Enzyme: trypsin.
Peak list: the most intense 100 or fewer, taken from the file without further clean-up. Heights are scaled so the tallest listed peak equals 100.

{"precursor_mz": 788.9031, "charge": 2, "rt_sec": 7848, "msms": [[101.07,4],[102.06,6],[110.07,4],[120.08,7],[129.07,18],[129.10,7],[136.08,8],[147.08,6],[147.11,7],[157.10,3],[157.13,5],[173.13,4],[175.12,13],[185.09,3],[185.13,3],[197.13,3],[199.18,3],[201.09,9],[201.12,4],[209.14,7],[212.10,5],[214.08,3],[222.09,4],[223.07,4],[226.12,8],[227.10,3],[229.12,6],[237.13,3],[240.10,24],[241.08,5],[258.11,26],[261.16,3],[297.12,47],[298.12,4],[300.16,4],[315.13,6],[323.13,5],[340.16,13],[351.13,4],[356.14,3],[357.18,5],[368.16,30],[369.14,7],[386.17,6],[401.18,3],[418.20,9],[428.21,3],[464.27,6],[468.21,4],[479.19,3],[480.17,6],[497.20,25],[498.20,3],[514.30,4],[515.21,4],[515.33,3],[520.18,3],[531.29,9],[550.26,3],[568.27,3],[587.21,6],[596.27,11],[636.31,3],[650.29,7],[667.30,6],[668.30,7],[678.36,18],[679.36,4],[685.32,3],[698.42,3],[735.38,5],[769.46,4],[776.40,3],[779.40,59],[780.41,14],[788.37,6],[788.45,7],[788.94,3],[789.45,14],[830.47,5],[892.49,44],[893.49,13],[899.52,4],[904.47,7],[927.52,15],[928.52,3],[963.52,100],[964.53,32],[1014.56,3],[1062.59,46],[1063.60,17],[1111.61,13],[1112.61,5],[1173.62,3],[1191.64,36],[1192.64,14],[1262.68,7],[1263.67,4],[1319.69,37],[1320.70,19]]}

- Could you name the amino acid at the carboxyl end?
  Arginine [R].

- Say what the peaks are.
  {"175.12": "y1", "418.20": "y3", "531.29": "y4", "678.36": "y5", "779.40": "y6", "892.49": "y7", "963.52": "y8", "1062.59": "y9", "1191.64": "y10", "1262.68": "y11", "1319.69": "y12", "258.11": "b2", "315.13": "b3", "386.17": "b4", "515.21": "b5", "685.32": "b7", "401.18": "y3-NH3", "1173.62": "y10-H2O", "240.10": "b2-H2O", "241.08": "b2-NH3", "297.12": "b3-H2O", "368.16": "b4-H2O", "369.14": "b4-NH3", "497.20": "b5-H2O", "596.27": "b6-H2O", "667.30": "b7-H2O", "102.06": "a1", "129.07": "internal-GA", "157.13": "internal-AI-CO", "185.13": "internal-AI", "201.09": "internal-AE", "201.12": "internal-EV-CO", "229.12": "internal-EV", "261.16": "internal-FL", "300.16": "internal-AEV", "357.18": "internal-LNE", "101.07": "Q immonium", "120.08": "F immonium", "298.12": "b3-H2O iso1", "498.20": "b5-H2O iso1", "679.36": "y5 iso1", "780.41": "y6 iso1", "893.49": "y7 iso1", "964.53": "y8 iso1", "1063.60": "y9 iso1", "1192.64": "y10 iso1", "1263.67": "y11 iso1", "1320.70": "y12 iso1"}

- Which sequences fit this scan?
  EQGAEVAITFLNER (confidence 99%)

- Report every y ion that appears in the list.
  y1, y3, y4, y5, y6, y7, y8, y9, y10, y11 and y12.

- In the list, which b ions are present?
  b2, b3, b4, b5 and b7.

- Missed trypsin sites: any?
  It has none.